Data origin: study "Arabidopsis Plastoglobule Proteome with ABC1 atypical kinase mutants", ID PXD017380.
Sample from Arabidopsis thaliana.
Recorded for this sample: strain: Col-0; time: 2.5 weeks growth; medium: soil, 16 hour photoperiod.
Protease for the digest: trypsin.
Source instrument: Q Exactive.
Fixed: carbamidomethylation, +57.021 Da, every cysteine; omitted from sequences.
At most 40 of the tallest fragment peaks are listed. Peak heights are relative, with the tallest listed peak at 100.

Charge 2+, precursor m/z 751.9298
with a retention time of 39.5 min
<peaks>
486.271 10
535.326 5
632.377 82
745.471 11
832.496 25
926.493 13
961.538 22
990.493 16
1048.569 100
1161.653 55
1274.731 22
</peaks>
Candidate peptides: {"VEILSESLPFIQK": "confident"}
Modifications: none; Molecular formula: C70H115N15O21; Theoretical neutral mass: 1501.8392 Da; Precursor error: +3.9 ppm; Intensity explained: 89%; Bond coverage: 7 of 12; Residues the ladder does not order: V1-E2, S7-L8, F10-K13
Fragment annotation: 535.326 y(4), 632.377 y(5), 832.496 y(7), 961.538 y(8), 1048.569 y(9), 1161.653 y(10), 1274.731 y(11), 486.271 internal PFIQ